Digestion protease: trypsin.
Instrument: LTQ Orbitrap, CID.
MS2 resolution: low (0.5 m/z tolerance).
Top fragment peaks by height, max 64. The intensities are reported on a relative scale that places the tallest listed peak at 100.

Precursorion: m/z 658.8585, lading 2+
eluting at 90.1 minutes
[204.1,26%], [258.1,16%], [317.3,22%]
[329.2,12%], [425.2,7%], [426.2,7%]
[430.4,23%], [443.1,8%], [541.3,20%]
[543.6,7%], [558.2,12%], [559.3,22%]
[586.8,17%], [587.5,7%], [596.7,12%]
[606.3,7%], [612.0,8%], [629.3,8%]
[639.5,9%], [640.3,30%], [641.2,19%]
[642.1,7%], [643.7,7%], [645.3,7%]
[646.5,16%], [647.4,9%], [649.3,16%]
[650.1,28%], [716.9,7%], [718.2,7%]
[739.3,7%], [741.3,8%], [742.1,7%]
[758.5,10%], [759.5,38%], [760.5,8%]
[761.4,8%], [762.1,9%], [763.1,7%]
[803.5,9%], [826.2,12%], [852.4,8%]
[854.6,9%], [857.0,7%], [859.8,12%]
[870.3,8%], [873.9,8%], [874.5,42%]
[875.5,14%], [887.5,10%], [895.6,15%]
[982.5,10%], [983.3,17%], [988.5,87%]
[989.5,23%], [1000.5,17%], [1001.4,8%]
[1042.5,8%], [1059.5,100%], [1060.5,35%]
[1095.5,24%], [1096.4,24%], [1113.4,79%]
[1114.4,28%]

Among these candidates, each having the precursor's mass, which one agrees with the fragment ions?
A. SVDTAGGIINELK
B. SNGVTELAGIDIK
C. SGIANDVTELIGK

The answer is C, SGIANDVTELIGK. Matching the b and y ions to the spectrum gives 0 for A, 1 for B and 17 for C.

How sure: 0.99
Peak identities: y2 at 204.1; y3 at 317.3; y4 at 430.4; y5 at 559.3; y7 at 759.5; y8 at 874.5; y9 at 988.5; y10 at 1059.5; y11++ at 586.8; b3 at 258.1; b4 at 329.2; b5 at 443.1; b6 at 558.2; b8 at 758.5; b9 at 887.5; b10 at 1000.5; b11 at 1113.4; y10-NH3 at 1042.5; y12-H2O++ at 606.3; b5-H2O at 425.2; b5-NH3 at 426.2; b7-NH3 at 640.3; b8-NH3 at 741.3; b9-NH3 at 870.3; b10-H2O at 982.5; b10-NH3 at 983.3; b11-H2O at 1095.5; a7 at 629.3; b6-NH3 or y5-H2O at 541.3; precursor-H2O++ at 650.1; y7 isotope at 760.5; y8 isotope at 875.5; y9 isotope at 989.5; b10 isotope at 1001.4; y10 isotope at 1060.5; b11 isotope at 1114.4